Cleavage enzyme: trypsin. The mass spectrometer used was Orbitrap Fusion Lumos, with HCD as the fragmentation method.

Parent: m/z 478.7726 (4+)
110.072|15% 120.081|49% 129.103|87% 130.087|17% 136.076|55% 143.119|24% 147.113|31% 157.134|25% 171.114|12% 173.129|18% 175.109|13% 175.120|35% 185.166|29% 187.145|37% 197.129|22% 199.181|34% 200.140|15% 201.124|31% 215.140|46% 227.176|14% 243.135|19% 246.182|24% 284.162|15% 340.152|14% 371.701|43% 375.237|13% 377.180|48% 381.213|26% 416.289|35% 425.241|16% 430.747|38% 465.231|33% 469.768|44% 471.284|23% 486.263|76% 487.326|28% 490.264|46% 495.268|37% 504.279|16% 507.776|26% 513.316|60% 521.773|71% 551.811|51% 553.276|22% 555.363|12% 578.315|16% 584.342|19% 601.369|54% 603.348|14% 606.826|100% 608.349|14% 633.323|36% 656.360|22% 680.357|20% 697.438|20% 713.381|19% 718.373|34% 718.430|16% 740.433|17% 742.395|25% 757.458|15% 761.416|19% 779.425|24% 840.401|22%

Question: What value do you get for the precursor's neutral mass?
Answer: The value is 1911.061 Da, the product of (m/z − 1.00728) and 4.

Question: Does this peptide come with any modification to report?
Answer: No, there is none to report.

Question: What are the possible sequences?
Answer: KPGMTREELIGVNAGIVK (prob. 99%)

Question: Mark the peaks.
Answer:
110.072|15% [?] 120.081|49% [?] 129.103|87% [y(1)-H2O] 130.087|17% [y(1)-NH3] 136.076|55% [?] 143.119|24% [?] 147.113|31% [y(1)] 157.134|25% [?] 171.114|12% [?] 173.129|18% [?] 175.109|13% [?] 175.120|35% [?] 185.166|29% [?] 187.145|37% [?] 197.129|22% [?] 199.181|34% [?] 200.140|15% [?] 201.124|31% [?] 215.140|46% [?] 227.176|14% [?] 243.135|19% [?] 246.182|24% [y(2)] 284.162|15% [?] 340.152|14% [?] 371.701|43% [?] 375.237|13% [?] 377.180|48% [?] 381.213|26% [?] 416.289|35% [y(4)] 425.241|16% [?] 430.747|38% [?] 465.231|33% [b(8)^2] 469.768|44% [?] 471.284|23% [?] 486.263|76% [?] 487.326|28% [y(5)] 490.264|46% [?] 495.268|37% [?] 504.279|16% [?] 507.776|26% [?] 513.316|60% [?] 521.773|71% [b(9)^2] 551.811|51% [?] 553.276|22% [?] 555.363|12% [?] 578.315|16% [b(10)^2] 584.342|19% [y(6)-NH3] 601.369|54% [y(6)] 603.348|14% [?] 606.826|100% [b(11)^2] 608.349|14% [?] 633.323|36% [?] 656.360|22% [b(12)^2] 680.357|20% [?] 697.438|20% [?] 713.381|19% [b(13)^2] 718.373|34% [?] 718.430|16% [?] 740.433|17% [y(8)-NH3] 742.395|25% [?] 757.458|15% [y(8)] 761.416|19% [?] 779.425|24% [?] 840.401|22% [?]
Further peaks fit a co-eluting peptide: ESLLEVKEESIR [z=3] - y(1) = 175.120, y(3) = 375.237, y(4) = 504.279, y(5) = 633.323, y(6) = 761.416